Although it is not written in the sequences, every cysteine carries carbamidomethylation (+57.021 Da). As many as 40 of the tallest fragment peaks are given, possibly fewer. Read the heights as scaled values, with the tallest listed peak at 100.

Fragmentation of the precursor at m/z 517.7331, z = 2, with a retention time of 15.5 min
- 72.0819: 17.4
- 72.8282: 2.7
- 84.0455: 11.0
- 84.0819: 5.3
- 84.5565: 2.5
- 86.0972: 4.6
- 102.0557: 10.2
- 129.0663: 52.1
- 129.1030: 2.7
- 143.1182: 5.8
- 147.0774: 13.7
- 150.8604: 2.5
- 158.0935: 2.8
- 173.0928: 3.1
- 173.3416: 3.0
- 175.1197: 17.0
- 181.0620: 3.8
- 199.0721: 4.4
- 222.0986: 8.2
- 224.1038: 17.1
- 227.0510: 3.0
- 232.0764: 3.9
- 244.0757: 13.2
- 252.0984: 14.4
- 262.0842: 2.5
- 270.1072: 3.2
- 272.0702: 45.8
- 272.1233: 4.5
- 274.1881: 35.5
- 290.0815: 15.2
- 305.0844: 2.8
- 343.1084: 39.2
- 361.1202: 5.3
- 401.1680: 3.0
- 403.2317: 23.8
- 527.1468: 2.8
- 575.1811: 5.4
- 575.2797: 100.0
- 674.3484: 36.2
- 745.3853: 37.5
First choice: ECAVGDEVR
Est. probability: 0.99
Also possible: none
Precursor error: +1.7 ppm
Intensity explained: 70%
Cleavages seen: 6 of 8
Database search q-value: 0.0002
From protein: Mannose-1-phosphate guanyltransferase (SMACR_06963, A0A8S8ZJ48)
Protein's organism: Sordaria macrospora
Order taken from the database: E1-C2, G5-D6
Assignments: 175.1197 is y1, 274.1881 is y2, 403.2317 is y3, 575.2797 is y5, 674.3484 is y6, 745.3853 is y7, 290.0815 is b2, 361.1202 is b3, 158.0935 is y1-17, 272.0702 is b2-18, 343.1084 is b3-18, 102.0557 is a1, 262.0842 is a2, 232.0764 is internal-CA, 272.1233 is internal-VGD, 401.1680 is internal-VGDE, 72.0819 is imm V, 84.0455 is imm E-18

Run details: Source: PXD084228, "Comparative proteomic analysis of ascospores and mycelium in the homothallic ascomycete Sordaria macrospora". The sample was obtained from Sordaria macrospora. Sample details: genotype: wild type; medium: SWG medium. The peptides result from digestion with trypsin. The instrument was Q Exactive HF, and the fragmentation method was HCD.